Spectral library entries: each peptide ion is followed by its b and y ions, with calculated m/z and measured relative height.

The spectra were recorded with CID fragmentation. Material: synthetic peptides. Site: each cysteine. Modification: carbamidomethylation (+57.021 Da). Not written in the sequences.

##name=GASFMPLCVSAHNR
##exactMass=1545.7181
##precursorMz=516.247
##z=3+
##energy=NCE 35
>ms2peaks
175.119:3 = y1
213.614:3 = y3²⁺
216.098:21 = b3
249.133:5 = y4²⁺
289.162:7 = y2
292.649:7 = y5²⁺
342.183:10 = y6²⁺
363.166:21 = b4
422.198:13 = y7²⁺
426.221:15 = y3
478.740:11 = y8²⁺
494.207:88 = b5
497.258:28 = y4
527.267:999 = y9²⁺
584.290:30 = y5
591.260:6 = b6
592.787:683 = y10²⁺
629.789:3 = b12²⁺
666.321:335 = y11²⁺
683.358:10 = y6
704.344:2 = b7
745.356:1 = y13²⁺
843.389:6 = y7
864.374:1 = b8
963.443:1 = b9
1053.526:1 = y9
1121.512:1 = b11
$$$$

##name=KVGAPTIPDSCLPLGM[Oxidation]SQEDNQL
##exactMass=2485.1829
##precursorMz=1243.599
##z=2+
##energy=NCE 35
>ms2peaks
356.229:23 = b4
374.203:9 = y3
453.282:6 = b5
489.230:11 = y4
554.330:48 = b6
618.273:23 = y5
620.324:2 = b12²⁺
667.414:999 = b7
725.392:4 = b14²⁺
746.332:28 = y6
764.466:23 = b8
827.421:7 = b16²⁺
833.364:65 = y7
879.493:254 = b9
934.966:10 = b18²⁺
966.525:56 = b10
980.399:31 = y8
999.487:56 = b19²⁺
1037.420:196 = y9
1057.001:44 = b20²⁺
1114.022:52 = b21²⁺
1126.556:154 = b11
1150.505:37 = y10
1178.051:304 = b22²⁺
1247.557:88 = y11
1336.693:30 = b13
1360.641:115 = y12
1449.777:370 = b14
1506.798:59 = b15
1520.672:34 = y13
1607.704:143 = y14
1653.834:115 = b16
1722.731:16 = y15
1740.866:39 = b17
1819.784:952 = y16
1868.924:46 = b18
1932.868:46 = y17
1997.967:30 = b19
$$$$

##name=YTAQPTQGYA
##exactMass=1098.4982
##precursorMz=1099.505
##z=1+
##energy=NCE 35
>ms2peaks
310.140:2 = y3
336.155:3 = b3
438.198:31 = y4
464.214:24 = b4
539.246:13 = y5
561.267:6 = b5
636.299:999 = y6
662.314:58 = b6
764.357:133 = y7
790.373:221 = b7
835.394:83 = y8
847.394:124 = b8
936.442:6 = y9
1010.458:640 = b9
$$$$

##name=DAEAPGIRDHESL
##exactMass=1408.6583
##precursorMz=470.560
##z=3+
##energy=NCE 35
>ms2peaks
132.102:1 = y1
187.071:90 = b2
219.134:3 = y2
243.121:1 = y4²⁺
316.114:31 = b3
348.177:2 = y3
378.685:2 = y6²⁺
387.151:18 = b4
405.709:5 = b8²⁺
435.227:17 = y7²⁺
463.738:2 = y8²⁺
484.204:1 = b5
485.235:2 = y4
512.265:131 = y9²⁺
531.752:3 = b10²⁺
541.225:1 = b6
547.783:254 = y10²⁺
596.273:9 = b11²⁺
600.262:2 = y5
612.304:999 = y11²⁺
639.789:11 = b12²⁺
647.823:7 = y12²⁺
654.309:3 = b7
756.363:2 = y6
810.410:1 = b8
869.448:1 = y7
925.437:1 = b9
926.469:1 = y8
1023.522:1 = y9
$$$$

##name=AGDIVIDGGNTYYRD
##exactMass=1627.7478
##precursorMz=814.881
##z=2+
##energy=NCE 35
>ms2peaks
244.093:48 = b3
290.146:83 = y2
357.177:146 = b4
444.696:1 = y7²⁺
453.209:351 = y3
456.245:380 = b5
473.207:4 = y8²⁺
530.720:1 = y9²⁺
569.329:298 = b6
587.262:14 = y10²⁺
616.273:230 = y4
636.796:23 = y11²⁺
684.356:342 = b7
693.338:40 = y12²⁺
717.320:170 = y5
741.378:95 = b8
748.362:475 = b14²⁺
779.363:17 = y14²⁺
798.399:72 = b9
831.363:123 = y6
888.385:206 = y7
912.442:76 = b10
945.406:656 = y8
1013.490:136 = b11
1060.433:953 = y9
1173.517:999 = y10
1176.553:215 = b12
1272.585:356 = y11
1339.616:107 = b13
1385.670:10 = y12
1500.697:1 = y13
$$$$

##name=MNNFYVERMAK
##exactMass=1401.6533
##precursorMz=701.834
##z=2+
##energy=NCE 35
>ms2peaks
218.150:43 = y2
246.091:158 = b2
349.190:65 = y3
360.134:196 = b3
367.205:28 = y6²⁺
505.292:472 = y4
507.202:219 = b4
522.271:120 = y8²⁺
527.742:120 = b8²⁺
579.292:475 = y9²⁺
593.263:49 = b9²⁺
634.334:407 = y5
636.314:530 = y10²⁺
670.265:295 = b5
733.403:619 = y6
769.334:56 = b6
896.466:999 = y7
898.376:90 = b7
1043.534:346 = y8
1054.477:137 = b8
1157.577:190 = y9
1185.518:182 = b9
1256.555:564 = b10
1271.620:35 = y10
$$$$

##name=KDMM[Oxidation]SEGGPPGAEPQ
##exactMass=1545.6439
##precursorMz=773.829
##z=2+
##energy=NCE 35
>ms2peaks
244.129:298 = y2
373.172:27 = y3
375.170:6 = b3
398.154:1 = b7²⁺
444.209:7 = y4
475.191:1 = b9²⁺
501.230:5 = y5
522.205:27 = b4
552.228:2 = b11²⁺
587.747:14 = b12²⁺
598.283:56 = y6
609.237:19 = b5
652.268:45 = b13²⁺
695.336:260 = y7
700.795:67 = b14²⁺
738.280:138 = b6
752.357:64 = y8
795.301:49 = b7
809.379:122 = y9
852.323:224 = b8
938.421:23 = y10
949.375:57 = b9
1025.453:42 = y11
1046.428:22 = b10
1103.450:35 = b11
1172.489:13 = y12
1174.487:182 = b12
1303.529:999 = y13
1400.582:3 = b14
1418.556:1 = y14
$$$$

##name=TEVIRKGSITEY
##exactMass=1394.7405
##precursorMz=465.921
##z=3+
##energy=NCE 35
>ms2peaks
182.081:235 = y1
231.098:123 = b2
300.179:4 = b5²⁺
311.124:19 = y2
330.166:46 = b3
364.227:4 = b6²⁺
392.737:10 = b7²⁺
399.206:4 = y7²⁺
412.171:11 = y3
436.253:6 = b8²⁺
443.250:31 = b4
492.795:42 = b9²⁺
525.255:10 = y4
533.798:22 = y9²⁺
543.319:76 = b10²⁺
583.332:282 = y10²⁺
599.351:84 = b5
607.841:999 = b11²⁺
612.288:1 = y5
647.854:29 = y11²⁺
669.309:2 = y6
727.446:2 = b6
784.468:2 = b7
797.404:1 = y7
871.500:1 = b8
953.505:1 = y8
984.584:33 = b9
1066.589:1 = y9
1085.631:1 = b10
$$$$

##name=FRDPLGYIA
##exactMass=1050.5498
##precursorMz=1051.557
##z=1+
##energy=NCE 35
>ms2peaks
304.177:65 = b2
419.204:999 = b3
516.257:68 = b4
629.341:78 = b5
633.361:150 = y6
686.362:115 = b6
748.388:44 = y7
849.425:342 = b7
904.489:7 = y8
962.509:882 = b8
$$$$

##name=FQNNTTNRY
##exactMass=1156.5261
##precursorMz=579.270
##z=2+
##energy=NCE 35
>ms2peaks
182.081:19 = y1
276.134:438 = b2
277.140:47 = y4²⁺
338.182:62 = y2
390.177:70 = b3
452.225:122 = y3
488.733:285 = b8²⁺
504.220:104 = b4
505.736:170 = y8²⁺
553.273:626 = y4
605.268:47 = b5
654.321:248 = y5
706.315:14 = b6
768.363:202 = y6
820.358:12 = b7
882.406:999 = y7
976.460:25 = b8
1010.465:11 = y8
$$$$

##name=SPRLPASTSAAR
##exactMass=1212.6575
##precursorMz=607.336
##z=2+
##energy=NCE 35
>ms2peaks
175.119:41 = y1
185.092:22 = b2
246.156:13 = y2
317.193:14 = y3
332.175:8 = y7²⁺
341.193:140 = b3
355.203:16 = b7²⁺
380.701:12 = y8²⁺
404.225:28 = y4
437.243:66 = y9²⁺
449.243:21 = b9²⁺
454.277:69 = b4
484.762:30 = b10²⁺
505.273:51 = y5
515.294:309 = y10²⁺
520.280:84 = b11²⁺
551.330:37 = b5
563.820:130 = y11²⁺
592.305:999 = y6
622.367:35 = b6
663.342:28 = y7
709.399:44 = b7
760.395:701 = y8
810.447:33 = b8
873.479:387 = y9
897.479:39 = b9
968.516:84 = b10
1029.580:9 = y10
1039.553:215 = b11
1126.633:3 = y11
$$$$

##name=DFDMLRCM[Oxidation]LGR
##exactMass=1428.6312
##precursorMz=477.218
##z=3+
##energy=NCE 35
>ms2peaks
173.116:5 = y3²⁺
175.119:30 = y1
232.140:12 = y2
263.103:156 = b2
326.649:18 = y5²⁺
345.224:20 = y3
378.130:102 = b3
389.681:50 = b6²⁺
404.699:253 = y6²⁺
461.241:247 = y7²⁺
492.260:15 = y4
509.170:36 = b4
526.762:170 = y8²⁺
543.214:32 = b8²⁺
584.275:999 = y9²⁺
599.756:17 = b9²⁺
622.254:43 = b5
628.267:11 = b10²⁺
652.291:44 = y5
657.809:13 = y10²⁺
778.355:7 = b6
808.392:3 = y6
921.476:1 = y7
938.386:1 = b7
1052.516:1 = y8
1085.421:1 = b8
$$$$

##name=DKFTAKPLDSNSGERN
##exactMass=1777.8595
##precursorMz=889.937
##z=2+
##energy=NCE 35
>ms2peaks
289.162:12 = y2
391.198:28 = b3
418.204:3 = y3
451.261:1 = b8²⁺
475.226:20 = y4
492.245:35 = b4
496.226:1 = y9²⁺
552.290:1 = b10²⁺
562.258:9 = y5
563.282:156 = b5
608.799:9 = y11²⁺
609.312:6 = b11²⁺
644.318:9 = y12²⁺
652.828:27 = b12²⁺
676.301:14 = y6
681.338:1 = b13²⁺
691.377:180 = b6
694.842:29 = y13²⁺
763.333:407 = y7
768.376:129 = y14²⁺
788.430:11 = b7
823.910:253 = b15²⁺
832.424:480 = y15²⁺
878.360:28 = y8
901.514:37 = b8
991.444:19 = y9
1016.541:249 = b9
1088.497:999 = y10
1103.573:10 = b10
1216.592:154 = y11
1217.616:70 = b11
1287.629:68 = y12
1304.648:62 = b12
1361.670:4 = b13
1388.676:43 = y13
1490.712:16 = b14
1535.745:10 = y14
$$$$